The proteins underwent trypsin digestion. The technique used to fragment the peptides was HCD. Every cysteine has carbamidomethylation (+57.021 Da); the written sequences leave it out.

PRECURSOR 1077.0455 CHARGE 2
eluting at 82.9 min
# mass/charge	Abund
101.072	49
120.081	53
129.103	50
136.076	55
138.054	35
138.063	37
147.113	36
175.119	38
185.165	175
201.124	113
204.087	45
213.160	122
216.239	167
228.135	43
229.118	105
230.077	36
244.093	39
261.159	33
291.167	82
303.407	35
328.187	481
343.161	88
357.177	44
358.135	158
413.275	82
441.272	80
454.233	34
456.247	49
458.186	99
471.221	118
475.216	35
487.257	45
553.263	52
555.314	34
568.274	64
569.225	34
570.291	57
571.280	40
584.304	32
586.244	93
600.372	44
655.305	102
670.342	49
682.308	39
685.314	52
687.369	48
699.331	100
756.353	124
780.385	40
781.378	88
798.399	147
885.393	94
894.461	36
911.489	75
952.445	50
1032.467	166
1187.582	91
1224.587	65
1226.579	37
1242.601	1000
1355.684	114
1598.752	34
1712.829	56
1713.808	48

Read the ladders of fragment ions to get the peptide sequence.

The precursor m/z of 1077.0455 at charge 2+ translates to a neutral mass of 2152.076 Da.

y ladder as read from the C-terminus, with water plus a proton (19.018) as the base:
y1 147.113: +128.095 = K
y3 291.167: +144.054 = a gap, perhaps G + S
y4 454.233: +163.066 = Y
y5 568.274: +114.041 = N
y6 655.305: +87.031 = S
y7 756.353: +101.048 = T
y8 885.393: +129.040 = E
y9 1032.467: +147.074 = F
y11 1242.601: +210.134 = a gap, perhaps L/I + P
y12 1355.684: +113.083 = L/I
y? 1712.829: +357.145 = a gap that this step does not resolve
From the end of the y ladder to the whole peptide (MH+): 440.25 = a gap that this step does not resolve

Starting from a proton (1.007), the b series reads from the N-terminus:
b2 213.160: +212.153 = a gap, perhaps L/I + V
b3 328.187: +115.027 = D
b4 441.272: +113.085 = L/I
b5 555.314: +114.042 = N
b6 670.342: +115.028 = D
b7 798.399: +128.057 = Q
b8 911.489: +113.090 = L/I

These steps get as far as <gap 212.153>DLNDQL<gap 210.134>FETSNY<gap 144.054>K, leaving the gaps open. Any L could be I.

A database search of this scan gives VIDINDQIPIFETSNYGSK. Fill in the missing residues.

VI accounts for the 212.153 gap (calc. 212.152).
PI accounts for the 210.134 gap (calc. 210.137).
GS accounts for the 144.054 gap (calc. 144.053).
Calculated mass 2152.069 Da; observed 2152.076 Da.

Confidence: very strong, 99%
Interpreted peaks: 101.07: Imm-Q, 120.08: Imm-F, 129.10: y1-H2O+, 136.08: Imm-Y, 147.11: y1+, 185.17: a2+, 201.12: internal ID-CO, 213.16: b2+, 228.14: internal IN, 229.12: internal ID, 230.08: internal ND, 244.09: internal DQ, 261.16: internal IF, 291.17: y3+, 328.19: b3+, 343.16: internal DIN, 357.18: internal DQI, 358.14: internal NDQ, 413.28: a4+, 441.27: b4+, 454.23: y4+, 456.25: internal IDIN, 458.19: internal DIND, 471.22: internal INDQ, 487.26: internal PIFE, 555.31: b5+, 568.27: y5+, 655.31: y6+, 670.34: b6+, 756.35: y7+, 780.39: b7-H2O+, 781.38: b7-NH3+, 798.40: b7+, 885.39: y8+, 894.46: b8-NH3+, 911.49: b8+, 1032.47: y9+, 1224.59: y11-H2O+, 1242.60: y11+, 1355.68: y12+, 1712.83: y15+